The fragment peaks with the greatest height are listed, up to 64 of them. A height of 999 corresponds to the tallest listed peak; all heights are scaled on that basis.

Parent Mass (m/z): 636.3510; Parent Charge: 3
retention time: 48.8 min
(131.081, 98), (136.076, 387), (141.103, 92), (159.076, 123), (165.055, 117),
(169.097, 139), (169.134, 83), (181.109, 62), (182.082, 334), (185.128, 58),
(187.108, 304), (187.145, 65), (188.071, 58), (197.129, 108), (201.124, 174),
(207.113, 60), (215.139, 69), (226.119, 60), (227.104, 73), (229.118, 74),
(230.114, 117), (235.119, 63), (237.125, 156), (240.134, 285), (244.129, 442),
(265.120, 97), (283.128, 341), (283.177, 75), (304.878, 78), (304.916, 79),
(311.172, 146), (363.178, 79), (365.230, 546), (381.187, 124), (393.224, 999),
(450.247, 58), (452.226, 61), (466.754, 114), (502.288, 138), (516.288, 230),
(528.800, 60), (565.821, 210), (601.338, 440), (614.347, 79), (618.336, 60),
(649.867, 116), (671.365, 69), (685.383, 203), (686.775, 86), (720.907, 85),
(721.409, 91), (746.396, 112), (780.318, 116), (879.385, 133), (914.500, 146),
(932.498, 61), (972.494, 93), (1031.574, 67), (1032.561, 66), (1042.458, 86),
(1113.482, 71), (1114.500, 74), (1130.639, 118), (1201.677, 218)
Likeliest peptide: ITTLHHTGAVVAPAAAITY
Match confidence: 0.99
Other candidates: none in contention
Chemical formula: C87H139N23O25; Calculated monoisotopic mass: 1906.0312 Da; Error: -0.0 ppm; Matched intensity: 43%; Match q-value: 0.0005; Measured neutral mass: 1906.031 Da
Fragment ions: 136.076 immonium Y, 182.082 y1, 187.145 a2, 197.129 b2-H2O, 215.139 b2, 230.114 int. TGA, 240.134 int. APA, 265.120 y2-H2O, 283.128 y2, 311.172 int. APAA, 466.754 b9^2+, 516.288 b10^2+, 565.821 b11^2+, 601.338 b12^2+, 649.867 b13^2+, 671.365 y14^2+, 685.383 b14^2+, 720.907 b15^2+, 721.409 b15^2+ M+1, 914.500 b9-H2O, 932.498 b9, 1031.574 b10, 1130.639 b11, 1201.677 b12

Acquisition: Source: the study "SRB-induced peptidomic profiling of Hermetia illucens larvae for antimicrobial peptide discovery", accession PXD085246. Taxon: Hermetia illucens. Conditions of this sample: material: whole larvae; time: fifth-instar larvae, 24 h after challenge; treatment: untreated control; extract: 8 M urea lysate, ultrafiltration filtrate (peptides). The spectra come from peptides that were not subjected to protease digestion. Acquisition: HCD on Q Exactive HF-X.